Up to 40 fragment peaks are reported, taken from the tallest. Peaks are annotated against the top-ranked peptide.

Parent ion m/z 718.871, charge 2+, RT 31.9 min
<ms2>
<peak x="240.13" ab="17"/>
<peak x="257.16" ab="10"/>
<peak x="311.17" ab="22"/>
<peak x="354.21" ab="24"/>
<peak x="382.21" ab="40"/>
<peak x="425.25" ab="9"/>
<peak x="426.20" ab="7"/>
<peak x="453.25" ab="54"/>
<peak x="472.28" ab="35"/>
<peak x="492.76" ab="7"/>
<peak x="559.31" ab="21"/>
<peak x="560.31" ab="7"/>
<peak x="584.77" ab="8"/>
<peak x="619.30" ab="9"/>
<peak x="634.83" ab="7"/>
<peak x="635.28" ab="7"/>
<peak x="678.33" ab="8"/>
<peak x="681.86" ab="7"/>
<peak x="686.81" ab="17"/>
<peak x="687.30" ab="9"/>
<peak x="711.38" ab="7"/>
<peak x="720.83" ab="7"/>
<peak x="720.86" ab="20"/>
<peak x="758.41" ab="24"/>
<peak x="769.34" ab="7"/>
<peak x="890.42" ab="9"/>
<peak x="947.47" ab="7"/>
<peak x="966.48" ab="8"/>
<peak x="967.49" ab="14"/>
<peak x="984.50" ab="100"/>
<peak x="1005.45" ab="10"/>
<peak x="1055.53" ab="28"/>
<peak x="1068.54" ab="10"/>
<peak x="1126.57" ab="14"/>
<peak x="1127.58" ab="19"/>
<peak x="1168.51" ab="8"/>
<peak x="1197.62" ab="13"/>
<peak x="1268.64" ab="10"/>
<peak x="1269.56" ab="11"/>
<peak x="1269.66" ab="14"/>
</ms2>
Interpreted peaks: b3 at 240.13 | b4 at 311.17 | a5 at 354.21 | b5 at 382.21 | a6 at 425.25 | internal PEAGA at 426.20 | b6 at 453.25 | y4 at 472.28 | y10(2+) at 492.76 | y5 at 559.31 | y14(2+) at 634.83 | y8 at 758.41 | b12-H2O at 947.47 | y10-H2O at 966.48 | y10-NH3 at 967.49 | y10 at 984.50 | y11 at 1055.53 | y12 at 1126.57 | y12 M+1 at 1127.58 | y13 at 1197.62 | y14 at 1268.64
Possible sequences:
1. PAAAAAPEAGASPVEK 99%
Modifications: none
Elemental formula: C62H101N17O22
Theoretical neutral mass: 1435.7307 Da
Cleavages seen: 8 of 15
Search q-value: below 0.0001
Protein: Myristoylated alanine-rich C-kinase substrate (MARCKS, P29966)
Location: 90-105
Organism: Homo sapiens
Neutral mass: 1435.727 Da
Termini: one end was not made by the enzyme
Order not shown by the fragments: P1-A2, P7-E8, A9-A11, P13-K16

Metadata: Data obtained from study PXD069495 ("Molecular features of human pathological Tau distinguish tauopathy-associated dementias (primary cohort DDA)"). Species: Homo sapiens. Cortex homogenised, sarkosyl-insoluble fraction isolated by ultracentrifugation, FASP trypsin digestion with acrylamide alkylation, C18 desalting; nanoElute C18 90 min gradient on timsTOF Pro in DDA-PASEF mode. Sample details: material: cerebral cortex; clinical group: Alzheimer disease; extract: sarkosyl-insoluble fraction. The digest was prepared with trypsin. The mass spectrometer used for acquisition was timsTOF Pro.